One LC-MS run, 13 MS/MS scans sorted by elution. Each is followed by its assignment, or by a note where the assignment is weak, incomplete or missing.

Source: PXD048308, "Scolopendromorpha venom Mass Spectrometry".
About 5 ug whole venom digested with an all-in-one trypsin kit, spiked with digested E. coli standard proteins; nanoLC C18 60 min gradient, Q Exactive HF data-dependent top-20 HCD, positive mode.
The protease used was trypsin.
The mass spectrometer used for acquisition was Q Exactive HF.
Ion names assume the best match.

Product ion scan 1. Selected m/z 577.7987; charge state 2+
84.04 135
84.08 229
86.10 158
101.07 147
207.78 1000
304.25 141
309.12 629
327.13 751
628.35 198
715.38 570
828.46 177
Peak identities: 628.35 y5; 715.38 y6; 828.46 y7; 327.13 b3; 309.12 b3-H2O; 84.04 a1; 84.08 imm. K-NH3; 86.10 imm. L/I; 101.07 imm. Q
Candidate: [-17.0265]-QSQLSSTHRK (highly likely)

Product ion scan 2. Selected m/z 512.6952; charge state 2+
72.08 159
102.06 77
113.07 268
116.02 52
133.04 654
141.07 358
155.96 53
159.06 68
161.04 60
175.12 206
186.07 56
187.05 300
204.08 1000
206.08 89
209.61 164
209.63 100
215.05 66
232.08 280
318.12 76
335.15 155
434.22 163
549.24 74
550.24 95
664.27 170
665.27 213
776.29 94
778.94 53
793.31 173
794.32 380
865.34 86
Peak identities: 175.12 y1; 335.15 y2; 434.22 y3; 549.24 y4; 664.27 y5; 793.31 y6; 232.08 b2; 318.12 y2-NH3; 776.29 y6-NH3; 133.04 a1; 204.08 a2; 72.08 imm. V; 102.06 imm. E
Candidate: C[+57.0215]AEDDVC[+57.0215]R (almost certain)

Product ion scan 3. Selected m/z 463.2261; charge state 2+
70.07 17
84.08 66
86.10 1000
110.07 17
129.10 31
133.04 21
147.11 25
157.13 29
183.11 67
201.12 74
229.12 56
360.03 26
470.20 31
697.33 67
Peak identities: 147.11 y1; 470.20 y3; 697.33 y6; 229.12 b2; 129.10 y1-H2O; 201.12 a2; 84.08 imm. K-NH3; 86.10 imm. L/I; 133.04 imm. C(cam)
Candidate: LDGGLC[+57.0215]YK (highly likely)

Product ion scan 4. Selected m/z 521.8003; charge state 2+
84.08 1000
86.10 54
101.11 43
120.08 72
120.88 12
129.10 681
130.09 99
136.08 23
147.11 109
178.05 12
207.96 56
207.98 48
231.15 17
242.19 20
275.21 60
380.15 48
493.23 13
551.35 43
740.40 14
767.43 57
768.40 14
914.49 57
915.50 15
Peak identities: 147.11 y1; 275.21 y2; 551.35 y4; 767.43 y6; 914.49 y7; 768.40 b6; 129.10 y1-H2O; 130.09 y1-NH3; 101.11 a1; 740.40 a6; 380.15 internal TDY; 493.23 internal TDYL; 84.08 imm. K-NH3; 86.10 imm. L/I; 120.08 imm. F; 136.08 imm. Y
Candidate: KFTDYLKK (almost certain)

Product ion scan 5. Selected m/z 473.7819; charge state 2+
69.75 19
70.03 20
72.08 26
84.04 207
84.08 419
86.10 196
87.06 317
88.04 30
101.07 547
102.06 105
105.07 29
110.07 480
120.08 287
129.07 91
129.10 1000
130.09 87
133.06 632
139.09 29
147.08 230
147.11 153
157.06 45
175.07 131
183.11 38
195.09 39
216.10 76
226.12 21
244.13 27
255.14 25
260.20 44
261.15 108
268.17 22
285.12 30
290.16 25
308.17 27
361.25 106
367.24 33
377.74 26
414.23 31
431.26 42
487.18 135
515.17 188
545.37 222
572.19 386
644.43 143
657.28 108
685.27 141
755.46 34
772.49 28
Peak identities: 147.11 y1; 260.20 y2; 361.25 y3; 545.37 y5; 644.43 y6; 772.49 y7; 175.07 b2; 129.10 y1-H2O; 130.09 y1-NH3; 755.46 y7-NH3; 377.74 y7-H2O^2; 157.06 b2-H2O; 285.12 b3-H2O; 147.08 a2; 72.08 imm. V; 84.04 imm. Q-NH3; 84.08 imm. K-NH3; 86.10 imm. L/I; 101.07 imm. Q
Candidate: SSQVALTIK (almost certain)

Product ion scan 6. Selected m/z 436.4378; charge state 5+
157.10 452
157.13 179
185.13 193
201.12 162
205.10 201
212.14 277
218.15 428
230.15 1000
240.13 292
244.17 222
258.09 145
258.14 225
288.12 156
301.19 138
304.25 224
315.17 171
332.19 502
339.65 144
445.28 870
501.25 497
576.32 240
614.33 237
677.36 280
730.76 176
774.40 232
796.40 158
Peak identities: 218.15 y2; 332.19 y3; 445.28 y4; 576.32 y5; 677.36 y6; 230.15 b2; 774.40 b7; 201.12 y2-NH3; 315.17 y3-NH3; 796.40 y7-H2O; 212.14 b2-H2O; 157.13 internal AI-CO; 185.13 internal AI; 240.13 internal KE-H2O; 258.14 internal KE; 288.12 internal SEA
Candidate: TKEKSEAIKTTFHTMLNAK (highly likely)

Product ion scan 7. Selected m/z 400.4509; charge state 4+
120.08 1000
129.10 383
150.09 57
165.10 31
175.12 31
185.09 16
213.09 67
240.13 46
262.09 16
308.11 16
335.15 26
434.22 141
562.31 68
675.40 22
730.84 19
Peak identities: 175.12 y1; 335.15 y2; 434.22 y3; 562.31 y4; 675.40 y5; 308.11 b2; 185.09 internal PD-CO; 213.09 internal PD; 120.08 imm. F
Candidate: FC[+57.0215]EKFPDLKVC[+57.0215]R (almost certain)

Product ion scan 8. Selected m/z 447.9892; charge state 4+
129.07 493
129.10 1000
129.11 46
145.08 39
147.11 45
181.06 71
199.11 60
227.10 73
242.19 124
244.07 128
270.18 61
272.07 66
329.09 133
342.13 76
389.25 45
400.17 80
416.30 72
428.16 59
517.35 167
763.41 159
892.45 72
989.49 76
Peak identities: 147.11 y1; 416.30 y3; 517.35 y4; 763.41 y6; 892.45 y7; 989.49 y8; 129.10 y1-H2O; 272.07 b2-H2O; 329.09 b3-H2O; 428.16 b4-H2O; 270.18 internal GVI; 342.13 internal PED; 129.11 imm. R
Candidate: EC[+57.0215]GVIKLPEDMTIRK (highly likely)

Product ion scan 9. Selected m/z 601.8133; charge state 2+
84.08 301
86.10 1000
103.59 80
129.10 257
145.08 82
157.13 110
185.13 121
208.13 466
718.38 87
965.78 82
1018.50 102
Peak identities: 718.38 y6; 1018.50 y9; 185.13 b2; 157.13 a2; 86.10 imm. L/I
Candidate: LADGQALLMDR (about even)

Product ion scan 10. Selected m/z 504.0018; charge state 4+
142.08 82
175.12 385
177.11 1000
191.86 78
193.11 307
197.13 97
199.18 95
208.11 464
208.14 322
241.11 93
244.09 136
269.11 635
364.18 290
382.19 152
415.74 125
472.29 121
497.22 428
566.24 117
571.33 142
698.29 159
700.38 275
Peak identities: 175.12 y1; 415.74 y7^2; 472.29 y8^2; 269.11 b2; 382.19 b3; 497.22 b4; 698.29 b6; 571.33 y5-NH3; 700.38 y6-NH3; 364.18 b3-H2O; 566.24 b5-H2O; 241.11 a2; 244.09 internal NE
Candidate: HMIDSNEDQIIESLGRR (highly likely)

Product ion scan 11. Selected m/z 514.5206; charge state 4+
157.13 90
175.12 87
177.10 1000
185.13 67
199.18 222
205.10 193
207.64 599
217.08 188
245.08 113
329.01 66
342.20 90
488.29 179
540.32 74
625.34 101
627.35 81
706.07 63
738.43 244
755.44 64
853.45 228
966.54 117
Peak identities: 175.12 y1; 488.29 y4; 625.34 y5; 738.43 y6; 853.45 y7; 966.54 y8; 540.32 y9^2; 205.10 b2; 177.10 a2; 157.13 internal AL-CO; 185.13 internal AL; 217.08 internal DE-CO; 245.08 internal DE; 342.20 internal ILD
Candidate: GFDENTQALILDLHNKAR (highly likely)

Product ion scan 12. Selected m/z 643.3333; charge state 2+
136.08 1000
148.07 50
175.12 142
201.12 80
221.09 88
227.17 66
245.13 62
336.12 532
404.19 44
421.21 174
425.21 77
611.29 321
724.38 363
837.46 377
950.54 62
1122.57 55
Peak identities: 175.12 y1; 425.21 y3; 611.29 y4; 724.38 y5; 837.46 y6; 950.54 y7; 221.09 b2; 336.12 b3; 245.13 y2-NH3; 227.17 internal IL; 136.08 imm. Y
Candidate: YGDILIWYSR (almost certain)

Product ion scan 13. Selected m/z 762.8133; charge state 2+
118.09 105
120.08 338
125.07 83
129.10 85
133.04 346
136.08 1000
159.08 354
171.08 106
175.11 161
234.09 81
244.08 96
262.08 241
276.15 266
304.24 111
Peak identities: 118.09 y1; 175.11 y2; 276.15 y3; 262.08 b2; 244.08 b2-H2O; 133.04 a1; 234.09 a2; 159.08 internal TG; 120.08 imm. F; 136.08 imm. Y
Candidate: C[+57.0215]TMSDLFYAC[+57.0215]TGV (highly likely)